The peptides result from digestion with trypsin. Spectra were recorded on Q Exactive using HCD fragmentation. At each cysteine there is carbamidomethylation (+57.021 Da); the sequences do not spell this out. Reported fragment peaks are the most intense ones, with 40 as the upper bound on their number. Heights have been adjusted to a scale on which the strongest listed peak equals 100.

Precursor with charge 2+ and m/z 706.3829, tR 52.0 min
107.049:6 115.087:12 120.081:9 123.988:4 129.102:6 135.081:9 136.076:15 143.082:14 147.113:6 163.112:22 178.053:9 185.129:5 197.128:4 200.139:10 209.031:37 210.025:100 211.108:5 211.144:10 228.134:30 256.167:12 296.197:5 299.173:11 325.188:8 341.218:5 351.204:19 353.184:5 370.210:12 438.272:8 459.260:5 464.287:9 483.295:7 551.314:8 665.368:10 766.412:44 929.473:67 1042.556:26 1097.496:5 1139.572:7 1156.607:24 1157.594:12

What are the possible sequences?
* AALNLYTNSLGFK (confidence 99%)

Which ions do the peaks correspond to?
y8 929.473
y7 766.412
int LN 228.134
y9 1042.556
y10 1156.607
y3 351.204
imm Y 136.076
b2 143.082
a2 115.087
b4 370.210
b3 256.167
int ALN 299.173
int LN-CO 200.139
y6 665.368
imm F 120.081
y4 464.287
y5 551.314
y10-NH3 1139.572
b5 483.295
y1-H2O 129.102
y1 147.113
b4-NH3 353.184
int LNL 341.218
int AL 185.129